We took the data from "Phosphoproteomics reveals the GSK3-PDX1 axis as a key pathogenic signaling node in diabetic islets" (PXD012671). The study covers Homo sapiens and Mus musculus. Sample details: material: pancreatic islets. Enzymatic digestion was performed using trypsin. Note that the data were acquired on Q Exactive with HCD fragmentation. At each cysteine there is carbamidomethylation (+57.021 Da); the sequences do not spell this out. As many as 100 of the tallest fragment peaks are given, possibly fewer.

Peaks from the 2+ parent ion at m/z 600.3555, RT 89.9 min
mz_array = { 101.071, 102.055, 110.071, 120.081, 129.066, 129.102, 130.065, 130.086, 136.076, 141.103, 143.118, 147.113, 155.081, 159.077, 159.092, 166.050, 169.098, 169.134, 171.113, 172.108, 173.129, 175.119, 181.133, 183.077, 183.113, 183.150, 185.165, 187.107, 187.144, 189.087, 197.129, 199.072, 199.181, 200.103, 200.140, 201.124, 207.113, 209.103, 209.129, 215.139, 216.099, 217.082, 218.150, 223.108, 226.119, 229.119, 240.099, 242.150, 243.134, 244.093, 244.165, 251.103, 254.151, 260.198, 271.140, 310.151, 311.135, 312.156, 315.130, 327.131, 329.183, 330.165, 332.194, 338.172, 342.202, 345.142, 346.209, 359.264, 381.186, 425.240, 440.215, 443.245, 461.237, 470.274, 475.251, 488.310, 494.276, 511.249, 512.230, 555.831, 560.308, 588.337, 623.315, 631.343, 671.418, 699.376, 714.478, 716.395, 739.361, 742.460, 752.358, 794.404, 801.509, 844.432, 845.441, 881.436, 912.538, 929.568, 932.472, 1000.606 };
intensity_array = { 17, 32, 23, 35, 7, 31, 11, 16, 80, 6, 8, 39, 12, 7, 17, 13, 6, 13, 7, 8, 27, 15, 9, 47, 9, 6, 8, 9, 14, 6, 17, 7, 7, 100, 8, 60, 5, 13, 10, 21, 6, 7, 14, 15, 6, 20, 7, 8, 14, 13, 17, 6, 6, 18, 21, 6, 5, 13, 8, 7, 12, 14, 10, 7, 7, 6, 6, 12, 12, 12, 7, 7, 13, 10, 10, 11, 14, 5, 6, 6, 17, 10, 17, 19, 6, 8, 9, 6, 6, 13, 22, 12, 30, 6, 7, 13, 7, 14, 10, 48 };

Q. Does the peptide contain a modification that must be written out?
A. Nope.

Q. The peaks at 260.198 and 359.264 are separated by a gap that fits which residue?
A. It works out to 99.066, which fits valine (V) (residue mass 99.068).

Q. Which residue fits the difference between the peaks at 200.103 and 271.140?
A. Between the peaks lies a gap of 71.037, matching alanine (A), for which the residue mass is 71.037.

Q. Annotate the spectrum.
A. y1 147.113; y2 260.198; y3 359.264; y4 488.310; y6 714.478; y7 801.509; y8 929.568; y9 1000.606; b2 200.103; b3 271.140; y1-H2O 129.102; y1-NH3 130.086; y8-NH3 912.538; y10-H2O++ 555.831; b2-NH3 183.077; b4-H2O 381.186; a2 172.108; internal QSI 329.183; internal LEV 342.202; imm. Q 101.071; imm. E 102.055

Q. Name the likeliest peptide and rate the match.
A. {"AQAQSILEVLK": "99%"}
Likely interfering peptide: HATALEELSEQLEQAK (3+, m/z 599.64): b2 209.103; y2 218.150; b3 310.151; y3 346.209; y4 475.251; b5 494.276; y5 588.337; b6 623.315; y6 716.395; b7 752.358; y7 845.441; y8 932.472